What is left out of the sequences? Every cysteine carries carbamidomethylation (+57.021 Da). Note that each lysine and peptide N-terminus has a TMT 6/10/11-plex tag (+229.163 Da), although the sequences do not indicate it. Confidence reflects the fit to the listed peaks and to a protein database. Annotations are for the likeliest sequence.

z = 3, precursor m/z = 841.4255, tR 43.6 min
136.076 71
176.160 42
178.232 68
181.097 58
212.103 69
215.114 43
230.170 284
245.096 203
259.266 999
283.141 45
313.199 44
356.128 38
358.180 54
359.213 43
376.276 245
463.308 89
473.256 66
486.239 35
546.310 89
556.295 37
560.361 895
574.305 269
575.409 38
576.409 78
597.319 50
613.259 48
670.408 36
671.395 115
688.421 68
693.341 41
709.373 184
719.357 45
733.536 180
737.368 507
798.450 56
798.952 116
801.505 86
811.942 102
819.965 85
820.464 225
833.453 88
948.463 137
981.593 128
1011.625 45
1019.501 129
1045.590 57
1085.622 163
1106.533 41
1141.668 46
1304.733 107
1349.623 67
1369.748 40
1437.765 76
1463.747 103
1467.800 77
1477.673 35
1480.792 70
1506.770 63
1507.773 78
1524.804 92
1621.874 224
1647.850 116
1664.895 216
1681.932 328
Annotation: 560.36: y3, 737.37: b4, 230.17: whole tag, 574.31: b3, 376.28: y1, 709.37: a4, 948.46: b6, 1019.50: b7, 981.59: y7-CH4SO, 671.40: y4-NH3, 463.31: y2, 546.31: a3, 801.51: y5, 136.08: Y immonium, 688.42: y4, 1349.62: b10, 473.26: b2, 1045.59: y7, 358.18: internal PM[Oxidation]L, 613.26: internal PNASQD, 283.14: internal PNA, 719.36: b4-H2O, 359.21: b1, 1106.53: b8, 556.30: b3-H2O, 670.41: y4-H2O, 1477.67: b11, 486.24: internal QPM[Oxidation]L
Peptide candidates:
* ENTYPNASQDQPM[Oxidation]LQPSK, 99%
Modified residues: oxidation on M13
Chemical formula: C102[13C]8H174N26[15N]2O37S
Calculated mass: 2521.2524 Da
Precursor mass error: +0.9 ppm
Matched intensity: 47%
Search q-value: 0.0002
Neutral mass: 2521.255 Da

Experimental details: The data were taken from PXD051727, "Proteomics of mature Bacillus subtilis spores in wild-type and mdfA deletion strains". Sampled organism(s): Bacillus subtilis PY79. The sample: strain: PY79; material: mature spores; extract: high pH reversed-phase peptide fraction; fraction: 2. Cleaved with trypsin. These spectra were measured on Orbitrap Fusion.